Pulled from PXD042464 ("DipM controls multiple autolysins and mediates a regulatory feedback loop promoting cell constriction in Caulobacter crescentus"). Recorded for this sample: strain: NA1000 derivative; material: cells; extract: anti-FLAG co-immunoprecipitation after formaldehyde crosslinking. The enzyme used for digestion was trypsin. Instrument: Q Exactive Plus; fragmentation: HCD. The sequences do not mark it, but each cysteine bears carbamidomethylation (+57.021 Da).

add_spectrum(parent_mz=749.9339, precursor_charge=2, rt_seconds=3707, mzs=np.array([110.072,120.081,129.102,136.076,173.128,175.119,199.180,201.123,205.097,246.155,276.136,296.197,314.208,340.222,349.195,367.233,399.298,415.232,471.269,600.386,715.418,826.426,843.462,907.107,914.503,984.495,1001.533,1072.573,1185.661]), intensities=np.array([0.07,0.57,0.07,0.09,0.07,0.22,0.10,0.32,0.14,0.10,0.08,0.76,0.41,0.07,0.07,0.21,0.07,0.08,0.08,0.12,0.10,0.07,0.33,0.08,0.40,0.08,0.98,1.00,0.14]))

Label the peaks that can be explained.
173.128 is a2, 175.119 is y1, 201.123 is b2, 246.155 is y2, 296.197 is b3-18, 314.208 is b3, 600.386 is y6, 715.418 is y7, 826.426 is y8-17, 843.462 is y8, 914.503 is y9, 984.495 is y10-17, 1001.533 is y10, 1072.573 is y11, 1185.661 is y12

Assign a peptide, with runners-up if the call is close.
LSLLASAQDALAVAR 0.99

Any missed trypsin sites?
Zero missed sites.

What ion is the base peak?
That peak, m/z 1072.573, is y11: the last 11 residues (ASAQDALAVAR), charge 1+.

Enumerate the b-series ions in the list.
b2 and b3.